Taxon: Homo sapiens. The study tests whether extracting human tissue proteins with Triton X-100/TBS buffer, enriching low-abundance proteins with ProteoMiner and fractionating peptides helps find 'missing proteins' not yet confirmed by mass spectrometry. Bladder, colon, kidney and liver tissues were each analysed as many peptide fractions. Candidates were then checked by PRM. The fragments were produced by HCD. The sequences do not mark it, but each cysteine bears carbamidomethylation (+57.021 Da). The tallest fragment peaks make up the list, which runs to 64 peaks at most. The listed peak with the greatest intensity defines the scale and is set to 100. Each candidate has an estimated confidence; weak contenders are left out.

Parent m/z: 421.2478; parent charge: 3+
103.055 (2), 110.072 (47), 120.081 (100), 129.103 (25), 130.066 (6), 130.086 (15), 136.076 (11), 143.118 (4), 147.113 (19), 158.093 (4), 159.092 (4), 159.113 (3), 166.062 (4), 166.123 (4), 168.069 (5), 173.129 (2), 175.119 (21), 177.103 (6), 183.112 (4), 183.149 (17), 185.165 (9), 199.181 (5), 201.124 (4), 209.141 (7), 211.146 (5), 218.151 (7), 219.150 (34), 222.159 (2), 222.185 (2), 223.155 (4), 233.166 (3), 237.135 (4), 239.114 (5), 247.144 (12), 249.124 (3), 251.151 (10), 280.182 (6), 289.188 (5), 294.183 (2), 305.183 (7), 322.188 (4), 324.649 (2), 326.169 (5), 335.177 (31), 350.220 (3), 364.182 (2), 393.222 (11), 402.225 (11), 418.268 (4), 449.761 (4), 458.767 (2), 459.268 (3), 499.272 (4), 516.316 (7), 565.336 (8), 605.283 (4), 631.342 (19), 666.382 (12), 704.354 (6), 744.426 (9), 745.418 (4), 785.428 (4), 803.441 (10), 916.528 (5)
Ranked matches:
- VFVLHTFLSAK (99%)
Molecular formula: C62H96N14O14; Theoretical neutral mass: 1260.7230 Da; Share of listed intensity explained: 60%; Backbone bonds with an ion: 9 of 10; Protein match: Beta-2-syntrophin (SNTB2, Q13425); Protein positions: 522-532; Organism: Homo sapiens; Residues whose order the peaks leave open: V1-F2
Marked peaks: 110.072 -> immonium H; 120.081 -> immonium F; 129.103 -> y1-H2O; 130.086 -> y1-NH3; 147.113 -> y1; 201.124 -> y2-NH3; 218.151 -> y2; 219.150 -> a2; 223.155 -> internal-LH-CO; 239.114 -> internal-HT; 247.144 -> b2; 249.124 -> internal-TF; 251.151 -> internal-LH; 305.183 -> y3; 350.220 -> internal-VLH; 393.222 -> y7-H2O++; 402.225 -> y7++; 418.268 -> y4; 449.761 -> y8-H2O++; 458.767 -> y8++; 565.336 -> y5; 666.382 -> y6; 785.428 -> y7-H2O; 803.441 -> y7; 916.528 -> y8